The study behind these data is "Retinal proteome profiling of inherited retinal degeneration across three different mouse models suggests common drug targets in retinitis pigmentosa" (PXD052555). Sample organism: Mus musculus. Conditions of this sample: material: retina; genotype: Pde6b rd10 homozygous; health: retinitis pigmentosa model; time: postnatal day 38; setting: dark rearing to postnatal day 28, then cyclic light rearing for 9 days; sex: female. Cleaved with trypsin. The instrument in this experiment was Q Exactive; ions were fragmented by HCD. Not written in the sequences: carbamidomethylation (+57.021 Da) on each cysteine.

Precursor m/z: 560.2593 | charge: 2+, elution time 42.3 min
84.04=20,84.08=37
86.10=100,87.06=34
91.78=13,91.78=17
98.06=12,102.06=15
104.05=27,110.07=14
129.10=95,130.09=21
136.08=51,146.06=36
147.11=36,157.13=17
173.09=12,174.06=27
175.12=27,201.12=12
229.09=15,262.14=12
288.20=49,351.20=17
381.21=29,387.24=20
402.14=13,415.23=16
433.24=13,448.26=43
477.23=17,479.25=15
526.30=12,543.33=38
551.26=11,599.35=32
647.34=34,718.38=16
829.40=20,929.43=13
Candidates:
1) [+42.0106]-MNNAGLNSEK - confident, 99%
Modified residues: acetylation on the N-terminus; Share of listed intensity explained: 51%; Order not shown by the fragments: G5-L6, N7-E9
Peak labels: 147.11 -> y1 +K, 477.23 -> y4 +NSE, 647.34 -> y6 +GL, 174.06 -> b1 +[+42.0106]-M, 402.14 -> b3 +NN, 129.10 -> y1-H2O, 130.09 -> y1-NH3, 929.43 -> y9-NH3, 146.06 -> a1, 551.26 -> parent-H2O++, 84.04 -> immonium E-H2O, 84.08 -> immonium K-NH3, 86.10 -> immonium L/I, 87.06 -> immonium N, 102.06 -> immonium E, 104.05 -> immonium M